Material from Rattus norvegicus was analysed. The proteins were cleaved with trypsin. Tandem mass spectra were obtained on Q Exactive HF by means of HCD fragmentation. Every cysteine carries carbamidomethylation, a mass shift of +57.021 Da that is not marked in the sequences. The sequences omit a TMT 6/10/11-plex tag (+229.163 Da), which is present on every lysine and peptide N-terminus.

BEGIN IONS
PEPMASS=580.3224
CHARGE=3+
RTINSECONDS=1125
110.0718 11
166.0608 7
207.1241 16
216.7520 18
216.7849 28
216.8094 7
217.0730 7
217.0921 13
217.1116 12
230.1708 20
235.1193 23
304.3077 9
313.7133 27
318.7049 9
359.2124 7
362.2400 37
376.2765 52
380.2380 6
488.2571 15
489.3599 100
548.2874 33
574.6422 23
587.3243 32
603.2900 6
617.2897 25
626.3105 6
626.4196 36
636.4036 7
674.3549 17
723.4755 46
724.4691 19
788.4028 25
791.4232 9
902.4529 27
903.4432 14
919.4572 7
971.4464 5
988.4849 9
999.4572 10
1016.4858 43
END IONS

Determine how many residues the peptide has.
It contains 11 residues.

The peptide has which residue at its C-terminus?
It is lysine (K).

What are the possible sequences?
EEVSNNNPHLK (confidence 99%)

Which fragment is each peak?
y1 = 376.2765, y2 = 489.3599, y3 = 626.4196, y3++ = 313.7133, y4 = 723.4755, y4++ = 362.2400, b1 = 359.2124, b2 = 488.2571, b3 = 587.3243, b4 = 674.3549, b5 = 788.4028, b7 = 1016.4858, b7-NH3 = 999.4572, b9-NH3++ = 617.2897, a7 = 988.4849, precursor-NH3+++ = 574.6422, internal PH-CO = 207.1241, internal PH = 235.1193, H immonium = 110.0718, tag ion = 230.1708